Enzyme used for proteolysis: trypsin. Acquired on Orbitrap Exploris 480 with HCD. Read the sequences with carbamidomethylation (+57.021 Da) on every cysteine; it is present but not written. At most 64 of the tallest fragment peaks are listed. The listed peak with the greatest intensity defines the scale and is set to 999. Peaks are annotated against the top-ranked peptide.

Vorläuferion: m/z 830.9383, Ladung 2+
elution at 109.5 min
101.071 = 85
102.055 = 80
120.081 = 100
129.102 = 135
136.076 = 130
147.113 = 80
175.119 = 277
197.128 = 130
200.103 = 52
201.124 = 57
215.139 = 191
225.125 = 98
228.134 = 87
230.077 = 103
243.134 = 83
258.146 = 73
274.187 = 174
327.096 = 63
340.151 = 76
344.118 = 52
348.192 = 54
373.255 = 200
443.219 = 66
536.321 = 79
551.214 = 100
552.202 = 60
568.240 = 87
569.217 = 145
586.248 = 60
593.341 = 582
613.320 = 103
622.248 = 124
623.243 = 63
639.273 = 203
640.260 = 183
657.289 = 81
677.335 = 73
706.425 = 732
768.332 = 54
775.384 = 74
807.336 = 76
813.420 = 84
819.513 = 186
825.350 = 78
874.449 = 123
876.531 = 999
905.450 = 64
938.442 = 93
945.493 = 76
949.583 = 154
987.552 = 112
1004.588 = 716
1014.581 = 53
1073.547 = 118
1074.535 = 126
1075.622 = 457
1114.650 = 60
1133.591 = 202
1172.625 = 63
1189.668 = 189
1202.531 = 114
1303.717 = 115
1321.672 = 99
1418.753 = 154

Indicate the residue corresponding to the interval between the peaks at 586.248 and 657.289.
Gap: 71.041 | Match: alanine (A) | Residue mass: 71.037

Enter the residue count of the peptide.
It has 15 residues.

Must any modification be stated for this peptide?
The answer is no.

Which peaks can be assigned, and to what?
175.119 -> y1 +R, 274.187 -> y2 +V, 373.255 -> y3 +V, 536.321 -> y4 +Y, 593.341 -> y5 +G, 706.425 -> y6 +L, 819.513 -> y7 +I, 876.531 -> y8 +G, 1004.588 -> y9 +Q, 1075.622 -> y10 +A, 1189.668 -> y11 +N, 1303.717 -> y12 +N, 1418.753 -> y13 +D, 243.134 -> b2 +EL, 586.248 -> b5 +DNN, 657.289 -> b6 +A, 987.552 -> y9-NH3, 225.125 -> b2-H2O, 340.151 -> b3-H2O, 568.240 -> b5-H2O, 569.217 -> b5-NH3, 639.273 -> b6-H2O, 640.260 -> b6-NH3, 825.350 -> b8-NH3, 102.055 -> a1, 215.139 -> a2, 200.103 -> internal-AQ, 230.077 -> internal-DN, 344.118 -> internal-DNN, 101.071 -> imm Q, 136.076 -> imm Y

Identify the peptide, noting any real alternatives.
ELDNNAQGILGYVVR (secure, 99%)

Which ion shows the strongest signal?
m/z 876.531 is identified as y8, representing the last 8 residues (GILGYVVR), charge 1+.

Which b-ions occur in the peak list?
b2, b5 and b6.

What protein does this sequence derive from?
Malate synthase G (glcB, Q1MNB0, Rhizobium johnstonii), residues 593 to 607; the same sequence is also encoded elsewhere (other genes: 1).